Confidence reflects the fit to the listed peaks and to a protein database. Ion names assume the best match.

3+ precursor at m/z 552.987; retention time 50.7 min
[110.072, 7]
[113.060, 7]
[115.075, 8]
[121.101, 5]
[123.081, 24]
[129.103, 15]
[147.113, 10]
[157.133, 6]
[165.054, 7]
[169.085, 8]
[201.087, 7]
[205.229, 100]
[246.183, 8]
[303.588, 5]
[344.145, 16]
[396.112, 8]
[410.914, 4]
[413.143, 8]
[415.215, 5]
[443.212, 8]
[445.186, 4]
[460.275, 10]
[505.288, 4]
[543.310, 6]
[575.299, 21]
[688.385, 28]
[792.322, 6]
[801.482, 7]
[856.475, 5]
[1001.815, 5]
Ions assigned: [(129.103, "y1-H2O"), (147.113, "y1"), (246.183, "y2"), (344.145, "int(IDD)"), (443.212, "int(AEIE)"), (460.275, "y4"), (543.310, "b5"), (575.299, "y5"), (688.385, "y6"), (801.482, "y7"), (856.475, "b8")]
Peptide matches:
1) LTKAEIEAIIDDVVK: 0.99
Modifications: none; Chemical formula: C74H129N17O25; Matched intensity: 37%; Bond coverage: 7 of 14; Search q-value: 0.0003; From protein: DNA-directed RNA polymerase subunit Rpo1C (rpo1C, Q8U0M5); Residues: 39-53; Observed mass: 1655.939 Da; Stretches of unproven order: L1-E5, I6-A8, D12-V13

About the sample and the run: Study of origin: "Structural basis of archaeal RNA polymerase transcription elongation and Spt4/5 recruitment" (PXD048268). The sample analysed here came from Pyrococcus furiosus. Recorded for this sample: material: His-tag affinity eluate from cell lysate; genotype: His-tagged rpoD (RNA polymerase subunit D); treatment: pulldown bait: His-tagged RNA polymerase; time: 12 hours growth; medium: half-strength SME with yeast extract, peptone, pyruvate; setting: 95 °C, anaerobic. Digestion of the proteins employed trypsin. Acquired on Q Exactive HF.